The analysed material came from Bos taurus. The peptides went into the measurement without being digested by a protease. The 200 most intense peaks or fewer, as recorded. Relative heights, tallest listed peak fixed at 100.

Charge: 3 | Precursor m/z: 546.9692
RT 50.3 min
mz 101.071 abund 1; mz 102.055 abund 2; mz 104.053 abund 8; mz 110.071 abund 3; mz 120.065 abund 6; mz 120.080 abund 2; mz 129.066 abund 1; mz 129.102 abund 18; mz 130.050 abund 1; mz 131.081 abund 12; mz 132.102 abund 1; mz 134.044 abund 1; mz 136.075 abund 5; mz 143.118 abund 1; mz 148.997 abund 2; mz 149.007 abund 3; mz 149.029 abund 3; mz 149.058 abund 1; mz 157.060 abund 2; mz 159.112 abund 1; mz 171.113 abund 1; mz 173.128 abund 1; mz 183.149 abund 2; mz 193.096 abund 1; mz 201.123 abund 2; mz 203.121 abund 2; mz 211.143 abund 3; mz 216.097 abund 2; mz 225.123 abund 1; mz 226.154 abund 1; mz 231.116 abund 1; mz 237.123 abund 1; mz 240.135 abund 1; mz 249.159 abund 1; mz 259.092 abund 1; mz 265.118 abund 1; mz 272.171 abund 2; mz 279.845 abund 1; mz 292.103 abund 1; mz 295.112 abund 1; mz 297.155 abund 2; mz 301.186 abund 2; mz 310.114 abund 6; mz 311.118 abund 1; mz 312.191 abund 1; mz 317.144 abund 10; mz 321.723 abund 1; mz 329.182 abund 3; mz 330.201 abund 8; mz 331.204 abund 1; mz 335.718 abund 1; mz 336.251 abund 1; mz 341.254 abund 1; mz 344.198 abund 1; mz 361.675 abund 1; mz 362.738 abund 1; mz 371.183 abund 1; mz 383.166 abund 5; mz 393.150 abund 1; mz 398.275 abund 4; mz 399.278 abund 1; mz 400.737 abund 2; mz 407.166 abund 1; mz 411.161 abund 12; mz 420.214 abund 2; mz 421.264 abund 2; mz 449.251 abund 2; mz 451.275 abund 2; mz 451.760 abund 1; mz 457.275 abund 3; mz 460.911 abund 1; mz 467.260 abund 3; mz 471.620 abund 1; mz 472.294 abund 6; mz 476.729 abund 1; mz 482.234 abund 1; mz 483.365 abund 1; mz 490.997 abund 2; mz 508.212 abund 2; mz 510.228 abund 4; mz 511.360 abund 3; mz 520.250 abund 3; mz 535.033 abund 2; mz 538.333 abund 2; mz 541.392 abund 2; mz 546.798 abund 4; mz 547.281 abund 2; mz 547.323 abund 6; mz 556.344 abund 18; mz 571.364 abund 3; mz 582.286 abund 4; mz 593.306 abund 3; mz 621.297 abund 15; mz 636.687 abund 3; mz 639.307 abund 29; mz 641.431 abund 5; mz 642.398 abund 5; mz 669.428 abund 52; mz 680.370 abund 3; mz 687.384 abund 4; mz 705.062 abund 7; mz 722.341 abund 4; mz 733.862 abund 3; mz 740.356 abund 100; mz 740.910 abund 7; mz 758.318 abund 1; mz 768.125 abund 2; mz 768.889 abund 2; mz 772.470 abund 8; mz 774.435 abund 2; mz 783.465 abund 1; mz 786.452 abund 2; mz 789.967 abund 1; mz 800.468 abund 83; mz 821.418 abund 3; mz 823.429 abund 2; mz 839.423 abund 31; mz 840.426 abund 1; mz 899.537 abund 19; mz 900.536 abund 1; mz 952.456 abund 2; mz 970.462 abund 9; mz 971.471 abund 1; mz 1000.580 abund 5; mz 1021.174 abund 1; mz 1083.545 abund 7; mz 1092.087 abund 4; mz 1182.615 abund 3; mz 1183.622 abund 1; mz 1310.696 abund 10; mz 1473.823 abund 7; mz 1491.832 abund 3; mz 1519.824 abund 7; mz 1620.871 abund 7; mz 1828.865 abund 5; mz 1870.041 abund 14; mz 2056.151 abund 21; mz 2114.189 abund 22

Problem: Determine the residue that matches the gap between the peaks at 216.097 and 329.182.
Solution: Delta = 113.085; match: leucine or isoleucine (L/I) (residue mass 113.084).

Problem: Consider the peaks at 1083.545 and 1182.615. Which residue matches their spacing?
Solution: Difference 99.070, in line with valine (V) (residue mass 99.068).

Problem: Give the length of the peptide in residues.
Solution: The peptide has 16 residues.

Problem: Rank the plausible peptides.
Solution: SAGIKVIMVTGDHPIT
Assignment confidence: very high

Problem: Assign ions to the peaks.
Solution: y7 740.356, b8 800.468, b7 669.428, y8 839.423, y6 639.307, b9 899.537, b6 556.344, y6-H2O 621.297, internal-TGDH 411.161, a2 131.081, y9 970.462, imm(M) 104.053, y3 330.201, a8 772.470, b15 1519.824, y14^2 740.910, y10 1083.545, internal-KVIM 472.294, internal-GDH 310.114, y1 120.065, b10 1000.580, a7 641.431, y7-H2O 722.341, y5 582.286, internal-GIKV 398.275, y4 467.260, a15 1491.832, y11 1182.615, b5 457.275, imm(H) 110.071, y8-H2O 821.418, internal-PI 211.143, b4 329.182, internal-VT 201.123, a4 301.186, b8^2 400.737, internal-MV-CO 203.121, internal-PI-CO 183.149, b6-H2O 538.333, b3 216.097, y1-H2O 102.055, y4-H2O 449.251, y8^2 420.214, y9-H2O 952.456, internal-VT-CO 173.128, internal-VIM 344.198, internal-MV 231.116, internal-GI-CO 143.118, y7-H2O^2 361.675, y9-H2O^2 476.729, internal-IKV 341.254, internal-AG 129.066, internal-AG-CO 101.071, internal-GDHP 407.166, internal-GI 171.113, y3-H2O 312.191, y8 13C 840.426, y9 13C 971.471, b9 13C 900.536, y11 13C 1183.622, internal-GIKV 13C 399.278, y3 13C 331.204, internal-GDH 13C 311.118

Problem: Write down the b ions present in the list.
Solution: b3, b4, b5, b6, b7, b8, b9, b10 and b15.

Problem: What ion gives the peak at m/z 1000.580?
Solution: Assignment for m/z 1000.580: b10, i.e. the first 10 residues (SAGIKVIMVT), charge 1+.

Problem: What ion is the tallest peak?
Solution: m/z 740.356 is due to y7, that is, the last 7 residues (TGDHPIT), charge 1+.